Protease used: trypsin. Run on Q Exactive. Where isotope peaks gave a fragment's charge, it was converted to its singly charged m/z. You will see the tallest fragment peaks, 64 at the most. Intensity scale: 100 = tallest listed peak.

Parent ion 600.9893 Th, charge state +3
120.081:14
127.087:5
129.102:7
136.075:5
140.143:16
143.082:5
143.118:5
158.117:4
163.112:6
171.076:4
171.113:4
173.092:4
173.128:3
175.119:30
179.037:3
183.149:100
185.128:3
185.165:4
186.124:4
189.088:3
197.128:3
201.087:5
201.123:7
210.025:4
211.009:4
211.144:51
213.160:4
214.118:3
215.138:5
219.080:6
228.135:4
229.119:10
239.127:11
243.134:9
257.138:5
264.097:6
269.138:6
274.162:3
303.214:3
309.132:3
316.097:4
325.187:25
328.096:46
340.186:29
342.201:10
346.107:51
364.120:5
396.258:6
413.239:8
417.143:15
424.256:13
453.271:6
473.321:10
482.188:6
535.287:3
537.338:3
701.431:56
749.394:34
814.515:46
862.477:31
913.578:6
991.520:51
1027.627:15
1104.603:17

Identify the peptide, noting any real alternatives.
ESM(+15.99)AEPLNVIVEAVKR
Confidence: 0.99
Other contenders: none found

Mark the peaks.
y1 175.119, y2 303.214, y4 473.321, y6 701.431, y7 814.515, y8 913.578, y9 1027.627, b3 364.120, b3-H2O 346.107, b4-H2O 417.143, a2 189.088, PLN internal 325.187, EPL internal 340.186, IVE internal 342.201, IVEA internal 413.239, PLNV internal 424.256, PLNVI internal 537.338

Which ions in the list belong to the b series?
b3.

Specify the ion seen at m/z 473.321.
Ion y4 is the peak at m/z 473.321: the last 4 residues (AVKR), charge 1+.

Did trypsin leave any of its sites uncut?
The peptide has 1, after K15.